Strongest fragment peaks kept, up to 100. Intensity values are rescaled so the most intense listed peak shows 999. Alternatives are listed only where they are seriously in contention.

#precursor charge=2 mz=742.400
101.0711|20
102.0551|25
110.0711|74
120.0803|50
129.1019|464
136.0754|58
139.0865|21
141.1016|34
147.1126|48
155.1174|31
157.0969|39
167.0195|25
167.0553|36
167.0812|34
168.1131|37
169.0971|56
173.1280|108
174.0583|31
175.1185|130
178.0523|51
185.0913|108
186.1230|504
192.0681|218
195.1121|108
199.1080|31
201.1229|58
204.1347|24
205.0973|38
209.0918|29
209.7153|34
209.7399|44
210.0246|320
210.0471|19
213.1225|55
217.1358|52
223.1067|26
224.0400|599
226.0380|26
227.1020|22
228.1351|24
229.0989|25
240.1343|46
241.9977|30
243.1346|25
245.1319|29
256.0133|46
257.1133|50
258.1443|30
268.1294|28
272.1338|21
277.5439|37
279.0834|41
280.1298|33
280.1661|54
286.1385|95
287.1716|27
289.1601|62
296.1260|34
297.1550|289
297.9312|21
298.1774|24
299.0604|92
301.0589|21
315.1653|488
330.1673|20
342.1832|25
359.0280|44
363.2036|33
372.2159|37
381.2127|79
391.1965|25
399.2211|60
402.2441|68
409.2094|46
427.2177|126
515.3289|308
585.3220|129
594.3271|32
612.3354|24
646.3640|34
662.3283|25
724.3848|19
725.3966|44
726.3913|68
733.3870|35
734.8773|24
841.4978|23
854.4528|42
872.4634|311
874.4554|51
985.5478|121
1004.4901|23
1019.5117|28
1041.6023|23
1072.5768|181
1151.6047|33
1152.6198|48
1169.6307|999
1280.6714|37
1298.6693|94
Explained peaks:
| m/z | ion |
|---|---|
| 1169.6307 | y10 |
| 186.1230 | b2 |
| 315.1653 | b3 |
| 872.4634 | y7 |
| 515.3289 | y4 |
| 297.1550 | b3-H2O |
| 1072.5768 | y9 |
| 175.1185 | y1 |
| 585.3220 | y10++ |
| 427.2177 | int. EPSI |
| 985.5478 | y8 |
| 185.0913 | int. PS |
| 173.1280 | int. SI-CO |
| 1298.6693 | y11 |
| 402.2441 | y3 |
| 726.3913 | y6-NH3 |
| 289.1601 | y2 |
| 201.1229 | int. SI |
| 169.0971 | b2-NH3 |
| 280.1661 | int. PSI-H2O |
| 217.1358 | int. ML-CO |
| 240.1343 | int. KE-H2O |
| 854.4528 | y7-H2O |
| 157.0969 | int. PS-CO |
| 372.2159 | y6++ |
| 1280.6714 | y11-H2O |
| 168.1131 | b2-H2O |
| 733.3870 | parent-H2O++ |
| 646.3640 | y5 |
| 167.0812 | int. PS-H2O |
| 594.3271 | b6-H2O |
| 199.1080 | int. EP-CO |
| 258.1443 | int. KE |
| 245.1319 | int. ML |
| 209.0918 | int. EP-H2O |
| 287.1716 | a3 |
| 229.0989 | int. PM |
| 243.1346 | int. IE |
| 342.1832 | int. PML |
| 102.0551 | E immonium |
| 612.3354 | b6 |
| 298.1774 | int. PSI |
| 228.1351 | int. IN |
| 227.1020 | int. EP |
| 272.1338 | y2-NH3 |
| 330.1673 | int. SIE |
Call: GKEPSIEPMLINR, 99%
Modifications: none
Calculated mass: 1482.7864 Da
Observed mass: 1482.785 Da
Order taken from the database: G1-K2

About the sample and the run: Proteins were proteolysed with trypsin. Acquisition was done on Q Exactive HF.